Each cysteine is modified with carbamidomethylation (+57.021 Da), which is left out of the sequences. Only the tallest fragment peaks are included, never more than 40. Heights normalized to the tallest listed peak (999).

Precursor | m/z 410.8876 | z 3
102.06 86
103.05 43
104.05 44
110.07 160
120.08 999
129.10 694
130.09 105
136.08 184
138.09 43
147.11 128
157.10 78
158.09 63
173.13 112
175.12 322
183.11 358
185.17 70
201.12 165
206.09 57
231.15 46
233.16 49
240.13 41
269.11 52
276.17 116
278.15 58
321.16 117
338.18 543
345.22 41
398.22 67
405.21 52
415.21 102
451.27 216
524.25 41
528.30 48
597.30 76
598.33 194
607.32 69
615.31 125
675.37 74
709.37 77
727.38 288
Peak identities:
ion	m/z
a1	102.06
imm. F	120.08
imm. Y	136.08
y1-NH3	158.09
y1	175.12
a2	201.12
internal FK	276.17
y2-NH3	321.16
y2	338.18
precursor-NH3 3+	405.21
y3	451.27
y4	598.33
b5-H2O	615.31
y5-H2O	709.37
y5	727.38
Proposed peptide: EVFKEFIYR
Chance of being right: 0.99
Not ruled out: none found
PTMs: none; Monoisotopic mass: 1229.6445 Da; Bonds covered: 5 of 8; Protein: Huntingtin (HTT, P42858); Position in protein: 2444-2452; Residues the ladder does not order: E1-K4

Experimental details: The sample derives from Homo sapiens. Sample conditions: material: kidney tissue; method: LC-MS/MS, Q Exactive HF. Protein digestion was performed with trypsin. Note that fragmentation was by HCD.